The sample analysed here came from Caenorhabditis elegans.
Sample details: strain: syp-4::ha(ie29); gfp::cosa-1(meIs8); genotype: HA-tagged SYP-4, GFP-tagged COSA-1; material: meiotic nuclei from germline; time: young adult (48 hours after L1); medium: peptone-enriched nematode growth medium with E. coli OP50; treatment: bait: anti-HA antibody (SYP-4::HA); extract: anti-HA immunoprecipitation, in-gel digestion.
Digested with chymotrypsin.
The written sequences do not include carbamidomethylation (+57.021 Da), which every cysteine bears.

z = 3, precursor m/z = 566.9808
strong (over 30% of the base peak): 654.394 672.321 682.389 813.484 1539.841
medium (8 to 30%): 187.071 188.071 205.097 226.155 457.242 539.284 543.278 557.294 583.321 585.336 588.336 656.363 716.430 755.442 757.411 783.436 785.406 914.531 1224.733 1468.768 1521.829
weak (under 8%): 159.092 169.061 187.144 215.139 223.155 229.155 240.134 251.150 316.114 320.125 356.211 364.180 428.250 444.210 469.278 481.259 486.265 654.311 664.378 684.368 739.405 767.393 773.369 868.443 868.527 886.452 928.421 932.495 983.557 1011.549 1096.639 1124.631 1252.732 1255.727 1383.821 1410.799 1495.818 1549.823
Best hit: [Acetyl]-SGEKIDITPKKDGGVL 99%
Elemental formula: C74H127N19O26; Explained intensity: 49%; Bond coverage: 10 of 15; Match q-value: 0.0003; Protein match: peptidylprolyl isomerase (fkb-6, O45418); Location: 2-17; Species: Caenorhabditis elegans
What each peak is: 169.061 = b2-H2O | 187.071 = b2 | 187.144 = int IT-CO | 215.139 = int IT | 226.155 = int PK | 316.114 = b3 | 428.250 = int GEKI | 444.210 = b4 | 469.278 = int PKKD | 539.284 = b5-H2O | 557.294 = b5 | 583.321 = int PKKDGG | 588.336 = y6 | 654.311 = b6-H2O | 672.321 = b6 | 716.430 = y7 | 757.411 = a7 | 767.393 = b7-H2O | 785.406 = b7 | 813.484 = y8 | 868.443 = b8-H2O | 886.452 = b8 | 914.531 = y9 | 1124.631 = y11-H2O | 1255.727 = y12 | 1383.821 = y13 | 1468.768 = b14 | 1549.823 = b15-H2O